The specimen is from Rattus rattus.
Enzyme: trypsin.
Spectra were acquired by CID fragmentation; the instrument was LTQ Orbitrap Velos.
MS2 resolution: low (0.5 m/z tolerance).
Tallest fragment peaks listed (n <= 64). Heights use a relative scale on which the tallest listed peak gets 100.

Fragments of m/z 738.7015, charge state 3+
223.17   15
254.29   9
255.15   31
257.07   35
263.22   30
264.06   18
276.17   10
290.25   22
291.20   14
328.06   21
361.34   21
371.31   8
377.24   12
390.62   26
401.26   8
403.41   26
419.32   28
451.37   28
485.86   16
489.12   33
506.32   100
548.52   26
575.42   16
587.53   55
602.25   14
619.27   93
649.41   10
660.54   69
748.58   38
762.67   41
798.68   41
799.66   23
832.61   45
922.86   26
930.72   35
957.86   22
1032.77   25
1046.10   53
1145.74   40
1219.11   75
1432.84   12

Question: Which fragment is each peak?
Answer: 506.32 [y4], 619.27 [y5], 660.54 [b3], 832.61 [y7], 798.68 [b11^2], 1145.74 [y10], 419.32 [y3], 290.25 [y2], 401.26 [y3-18]

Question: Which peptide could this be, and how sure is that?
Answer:
#1 (itraq8)-LELM(ox)DM(ox)IAENVLSEDR (0.99)

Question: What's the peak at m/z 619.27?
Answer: The peak at m/z 619.27 is y5: the last 5 residues (LSEDR), charge 1+.

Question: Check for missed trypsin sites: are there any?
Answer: None were missed.

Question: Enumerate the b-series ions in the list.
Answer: b3 and b11.